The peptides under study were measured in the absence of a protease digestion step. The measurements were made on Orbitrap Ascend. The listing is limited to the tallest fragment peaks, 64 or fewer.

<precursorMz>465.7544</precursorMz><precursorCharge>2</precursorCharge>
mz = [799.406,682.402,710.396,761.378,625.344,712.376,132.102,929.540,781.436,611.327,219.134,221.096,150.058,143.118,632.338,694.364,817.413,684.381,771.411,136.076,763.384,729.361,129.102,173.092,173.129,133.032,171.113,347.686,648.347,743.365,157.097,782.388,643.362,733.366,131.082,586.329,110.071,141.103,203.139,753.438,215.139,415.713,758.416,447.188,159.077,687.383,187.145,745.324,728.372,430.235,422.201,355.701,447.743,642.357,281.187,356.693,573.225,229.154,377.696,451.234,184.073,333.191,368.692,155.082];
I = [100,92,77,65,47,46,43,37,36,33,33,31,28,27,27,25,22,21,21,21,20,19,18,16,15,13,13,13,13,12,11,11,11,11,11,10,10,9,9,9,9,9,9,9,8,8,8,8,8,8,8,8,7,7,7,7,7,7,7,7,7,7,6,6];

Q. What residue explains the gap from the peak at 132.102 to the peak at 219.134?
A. The distance between the peaks is 87.032, which fits the residue mass of serine (S), 87.032.

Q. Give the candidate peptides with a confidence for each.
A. GPRVTNSSI [good]

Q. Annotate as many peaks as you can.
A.
mz,ion
132.102,y1
155.082,b2
219.134,y2
347.686,b7-H2O^2
356.693,b7^2
625.344,b6
684.381,a7
694.364,b7-H2O
712.376,b7
758.416,y7-H2O
771.411,a8
799.406,b8